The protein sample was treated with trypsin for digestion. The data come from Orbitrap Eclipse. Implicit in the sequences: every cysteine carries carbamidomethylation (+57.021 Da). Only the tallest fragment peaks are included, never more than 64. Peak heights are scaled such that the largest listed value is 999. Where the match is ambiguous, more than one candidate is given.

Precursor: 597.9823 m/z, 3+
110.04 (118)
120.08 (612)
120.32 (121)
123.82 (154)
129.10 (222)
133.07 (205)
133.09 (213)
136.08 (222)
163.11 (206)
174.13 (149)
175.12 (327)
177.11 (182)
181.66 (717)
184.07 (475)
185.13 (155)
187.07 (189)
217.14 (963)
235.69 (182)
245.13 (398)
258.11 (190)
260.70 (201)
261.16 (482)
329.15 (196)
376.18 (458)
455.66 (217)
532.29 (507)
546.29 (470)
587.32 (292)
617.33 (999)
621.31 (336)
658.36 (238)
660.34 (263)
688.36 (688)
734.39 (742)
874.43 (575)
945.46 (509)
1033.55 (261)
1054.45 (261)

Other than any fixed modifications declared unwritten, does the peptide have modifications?
No, none to report.

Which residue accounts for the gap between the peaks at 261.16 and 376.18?
That is a gap of 115.02, so it matches aspartate (D) (residue mass 115.03).

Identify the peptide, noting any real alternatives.
MILTGAFLADAAAAVDNK
P(correct): 99%

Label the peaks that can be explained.
imm F: 120.08
y(1)-H2O: 129.10
int. AD: 187.07
a(2): 217.14
b(2): 245.13
int. ADA: 258.11
y(2): 261.16
y(3): 376.18
y(5): 546.29
b(6): 587.32
y(6): 617.33
y(7): 688.36
b(7): 734.39
y(9): 874.43
y(10): 945.46

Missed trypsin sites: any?
Count: 0.

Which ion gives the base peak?
The signal at m/z 617.33 is annotated y(6): the last 6 residues (AAVDNK), charge 1+.

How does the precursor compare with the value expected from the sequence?
By calculation the m/z is 597.9818, which means an error of +0.8 ppm.